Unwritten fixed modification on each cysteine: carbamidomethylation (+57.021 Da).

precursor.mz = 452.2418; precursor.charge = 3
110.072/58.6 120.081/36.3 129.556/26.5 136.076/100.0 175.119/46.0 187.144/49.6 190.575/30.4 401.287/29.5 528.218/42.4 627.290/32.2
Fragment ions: 110.072 (immonium H); 120.081 (immonium F); 175.119 (y1); 401.287 (y3); 528.218 (b4); 627.290 (b5)
Sequence: HQFDVPTELIR, 0.90
Modified residues: none | Chemical formula: C61H95N17O18 | Theoretical neutral mass: 1353.7041 Da | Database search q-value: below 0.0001

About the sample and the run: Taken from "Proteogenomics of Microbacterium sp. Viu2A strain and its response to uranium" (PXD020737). Sample source (organism): Microbacterium sp. Shotgun proteomics of the bacterium Microbacterium sp. Viu2A exposed to 10 µM uranyl nitrate versus an unexposed control. Cells were sampled 30 min, 4 h and 24 h after exposure, and proteins were identified against a database derived from the strain's complete genome. Experimental condition: strain: Viu2A. The digestion used trypsin. Analysis was carried out on Q Exactive HF.